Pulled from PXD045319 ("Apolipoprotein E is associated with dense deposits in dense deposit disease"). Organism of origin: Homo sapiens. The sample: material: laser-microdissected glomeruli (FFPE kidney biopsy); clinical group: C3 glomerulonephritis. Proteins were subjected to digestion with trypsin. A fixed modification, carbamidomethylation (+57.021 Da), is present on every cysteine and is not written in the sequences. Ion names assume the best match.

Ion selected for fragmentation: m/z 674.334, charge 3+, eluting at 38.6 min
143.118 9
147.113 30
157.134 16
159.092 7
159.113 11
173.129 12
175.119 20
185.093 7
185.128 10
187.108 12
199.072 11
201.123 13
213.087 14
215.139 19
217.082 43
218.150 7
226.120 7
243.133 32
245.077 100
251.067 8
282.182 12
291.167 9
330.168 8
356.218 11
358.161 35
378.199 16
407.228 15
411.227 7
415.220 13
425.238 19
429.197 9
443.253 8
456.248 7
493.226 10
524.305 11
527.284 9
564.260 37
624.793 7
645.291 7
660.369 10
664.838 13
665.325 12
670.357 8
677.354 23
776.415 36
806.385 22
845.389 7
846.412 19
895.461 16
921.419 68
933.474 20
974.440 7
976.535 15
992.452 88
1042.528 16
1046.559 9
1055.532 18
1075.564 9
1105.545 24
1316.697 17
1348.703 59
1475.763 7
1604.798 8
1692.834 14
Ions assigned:
147.113,y(1)+ +K
660.369,y(6)+
933.474,y(8)+ +CL
1046.559,y(9)+ +L
1475.763,y(13)+
1604.798,y(14)+ +E
846.412,y(15)++ +S
330.168,b(3)+ +ETV
213.087,b(2)-H2O+
Top candidate: ETVSEESNVLCLSKSPNK (confidence 0.90)
Mods: only the fixed ones | Bond coverage: 7 of 17 | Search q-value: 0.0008 | Protein match: Elongation factor 2 (EEF2, P13639) | Observed mass: 2019.980 Da | Residues the ladder does not order: E1-V3, E6-V9, C11-L12, S13-N17